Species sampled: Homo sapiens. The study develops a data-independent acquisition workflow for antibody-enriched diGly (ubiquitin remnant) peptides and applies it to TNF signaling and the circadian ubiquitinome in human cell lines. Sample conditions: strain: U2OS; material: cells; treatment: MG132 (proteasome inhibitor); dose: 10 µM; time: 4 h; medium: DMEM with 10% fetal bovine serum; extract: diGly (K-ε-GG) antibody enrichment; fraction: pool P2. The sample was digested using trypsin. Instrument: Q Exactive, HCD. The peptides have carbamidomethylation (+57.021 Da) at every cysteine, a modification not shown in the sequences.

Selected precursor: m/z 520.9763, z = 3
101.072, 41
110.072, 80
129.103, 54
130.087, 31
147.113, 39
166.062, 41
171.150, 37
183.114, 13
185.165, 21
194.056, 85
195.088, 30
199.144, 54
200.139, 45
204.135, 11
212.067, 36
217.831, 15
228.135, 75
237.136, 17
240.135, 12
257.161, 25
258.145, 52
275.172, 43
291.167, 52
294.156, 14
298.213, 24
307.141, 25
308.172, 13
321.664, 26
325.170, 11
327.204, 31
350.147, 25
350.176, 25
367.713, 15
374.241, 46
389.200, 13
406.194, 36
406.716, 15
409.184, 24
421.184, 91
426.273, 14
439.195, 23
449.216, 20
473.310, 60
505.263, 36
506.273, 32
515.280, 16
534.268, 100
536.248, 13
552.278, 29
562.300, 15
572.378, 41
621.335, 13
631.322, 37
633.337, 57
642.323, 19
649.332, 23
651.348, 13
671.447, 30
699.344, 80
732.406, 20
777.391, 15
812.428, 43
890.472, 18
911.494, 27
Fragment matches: 147.113 y1; 275.172 y2; 374.241 y3; 473.310 y4; 572.378 y5; 671.447 y6; 562.300 b5; 649.332 b6; 325.170 b6 2+; 890.472 b8; 129.103 y1-H2O; 130.087 y1-NH3; 257.161 y2-H2O; 258.145 y2-NH3; 631.322 b6-H2O; 621.335 a6; 298.213 VVV internal; 327.204 QVV internal; 350.147 PDH internal; 426.273 QVVV internal; 439.195 DHVS internal; 449.216 PDHV internal; 536.248 PDHVS internal; 101.072 imm Q; 110.072 imm H
Candidates, best first:
* LPDHVSIQVVVVQK (very high)
Share of listed intensity explained: 38% | Protein match: Alpha-parvin (PARVA, Q9NVD7) | Organism: Homo sapiens | Precursor neutral mass: 1559.907 Da | Residues the ladder does not order: L1-V5, I7-Q8